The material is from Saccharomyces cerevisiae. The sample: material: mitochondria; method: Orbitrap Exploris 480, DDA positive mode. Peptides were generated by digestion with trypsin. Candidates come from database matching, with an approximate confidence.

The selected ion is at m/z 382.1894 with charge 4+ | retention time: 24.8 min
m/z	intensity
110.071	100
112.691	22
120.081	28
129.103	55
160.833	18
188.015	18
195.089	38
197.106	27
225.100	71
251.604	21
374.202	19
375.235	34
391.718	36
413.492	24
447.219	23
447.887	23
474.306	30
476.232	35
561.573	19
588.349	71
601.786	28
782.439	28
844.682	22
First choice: VSHGC(mmts)TLGHNVSLR, 99%
Bond coverage: 7 of 13 | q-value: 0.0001 | Protein's organism: Saccharomyces cerevisiae | Measured neutral mass: 1524.728 Da | Residues the ladder does not order: G4-L7, G8-H9, S12-R14
Ions assigned:
ion	m/z
y3	375.235
y4	474.306
y5	588.349
y7	782.439
y7^2+	391.718
y11^2+	601.786
y12^3+	447.219
y13^3+	476.232
HG internal	195.089
SH-28 internal	197.106
SH internal	225.100
immonium H	110.071